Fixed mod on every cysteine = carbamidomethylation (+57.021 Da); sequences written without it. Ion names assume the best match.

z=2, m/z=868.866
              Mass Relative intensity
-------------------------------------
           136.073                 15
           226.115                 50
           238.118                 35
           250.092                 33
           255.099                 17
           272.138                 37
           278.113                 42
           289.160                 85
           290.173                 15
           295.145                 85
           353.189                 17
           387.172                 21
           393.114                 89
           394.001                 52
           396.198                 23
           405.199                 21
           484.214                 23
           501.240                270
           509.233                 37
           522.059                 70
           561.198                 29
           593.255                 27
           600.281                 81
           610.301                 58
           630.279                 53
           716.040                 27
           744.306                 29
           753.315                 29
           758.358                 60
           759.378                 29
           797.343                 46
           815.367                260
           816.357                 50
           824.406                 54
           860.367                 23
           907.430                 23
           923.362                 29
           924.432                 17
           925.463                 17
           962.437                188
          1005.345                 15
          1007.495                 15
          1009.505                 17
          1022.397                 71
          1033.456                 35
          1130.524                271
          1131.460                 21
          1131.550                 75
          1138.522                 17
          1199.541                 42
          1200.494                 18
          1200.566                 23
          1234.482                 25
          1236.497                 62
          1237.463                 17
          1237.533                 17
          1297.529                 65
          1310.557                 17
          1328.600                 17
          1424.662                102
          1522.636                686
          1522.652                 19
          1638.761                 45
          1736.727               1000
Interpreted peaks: p 1736.727, y14 1522.636, y11 1130.524, y4 501.240, y8 815.367, y9 962.437, y14-H3PO4 1424.662, y2 289.160, y12-H3PO4++ 600.281, y12 1297.529, b12 1236.497, b8-H3PO4 824.406, y5 630.279, y8-H2O 797.343, y12-H3PO4 1199.541, b5-H3PO4 509.233, y2-NH3 272.138, y10 1033.456, y14-NH3++ 753.315, y4-NH3 484.214, p-NH3++ 860.367, b12-H3PO4 1138.522
First choice: DVPQS(ph)PAFGGAEPDNR [0.99]
Monoisotopic mass: 1735.7203 Da | Matched intensity: 71% | Bond coverage: 9 of 15 | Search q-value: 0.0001 | Measured neutral mass: 1735.717 Da

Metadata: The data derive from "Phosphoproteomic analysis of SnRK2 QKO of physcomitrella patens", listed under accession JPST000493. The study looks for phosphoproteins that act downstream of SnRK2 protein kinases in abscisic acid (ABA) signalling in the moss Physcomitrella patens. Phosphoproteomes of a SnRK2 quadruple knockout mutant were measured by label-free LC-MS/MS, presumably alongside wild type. The sample: organism: Physcomitrella patens. Peptides were produced with trypsin as the protease. These spectra were measured on TripleTOF 5600.